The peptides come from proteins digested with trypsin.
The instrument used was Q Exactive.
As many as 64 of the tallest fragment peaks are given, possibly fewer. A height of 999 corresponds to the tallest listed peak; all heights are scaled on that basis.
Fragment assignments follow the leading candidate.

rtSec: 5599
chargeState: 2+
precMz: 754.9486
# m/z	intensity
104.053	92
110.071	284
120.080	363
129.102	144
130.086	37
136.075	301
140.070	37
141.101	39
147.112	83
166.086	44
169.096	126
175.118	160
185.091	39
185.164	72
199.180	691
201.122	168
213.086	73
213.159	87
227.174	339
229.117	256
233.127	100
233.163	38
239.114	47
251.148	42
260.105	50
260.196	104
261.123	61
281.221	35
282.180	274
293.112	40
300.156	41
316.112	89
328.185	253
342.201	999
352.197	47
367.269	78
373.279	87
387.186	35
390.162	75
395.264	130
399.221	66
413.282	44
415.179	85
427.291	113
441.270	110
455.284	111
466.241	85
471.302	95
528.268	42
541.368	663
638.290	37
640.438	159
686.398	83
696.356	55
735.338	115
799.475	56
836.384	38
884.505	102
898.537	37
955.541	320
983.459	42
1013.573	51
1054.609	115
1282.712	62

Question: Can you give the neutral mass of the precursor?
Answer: Evaluating 2 × (m/z − 1.00728) gives 1507.883 Da.

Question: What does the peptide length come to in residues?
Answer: Peptide length = 14 residues.

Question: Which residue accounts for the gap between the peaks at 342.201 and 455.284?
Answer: Taking the difference yields 113.083, in agreement with leucine or isoleucine (L/I), residue mass 113.084.

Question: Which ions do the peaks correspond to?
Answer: 147.11 [y1 +K]; 260.20 [y2 +L]; 373.28 [y3 +L]; 541.37 [y5 +PA]; 640.44 [y6 +V]; 884.51 [y8 +ED]; 955.54 [y9 +A]; 1054.61 [y10 +V]; 1282.71 [y12 +DL]; 227.17 [b2 +II]; 342.20 [b3 +D]; 455.28 [b4 +L]; 129.10 [y1-H2O]; 130.09 [y1-NH3]; 427.29 [y4-NH3]; 199.18 [a2]; 141.10 [int. PA-CO]; 169.10 [int. PA]; 185.16 [int. LV-CO]; 201.12 [int. ID-CO]; 213.16 [int. LV]; 229.12 [int. ID]; 282.18 [int. PAL]; 300.16 [int. VAE]; 316.11 [int. AED]; 328.19 [int. DLV]; 395.26 [int. PALL]; 399.22 [int. DLVA]; 415.18 [int. VAED]; 441.27 [int. IDLV]

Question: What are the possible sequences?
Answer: IIDLVAEDVPALLK, 0.99
Probably mixed in: ETMQFFDKYGYPYEVVDVLSQPAKR (4+, m/z 753.37): 175.12 [y1]; 471.30 [y4]; 799.48 [y7]; 898.54 [y8]; 1013.57 [y9]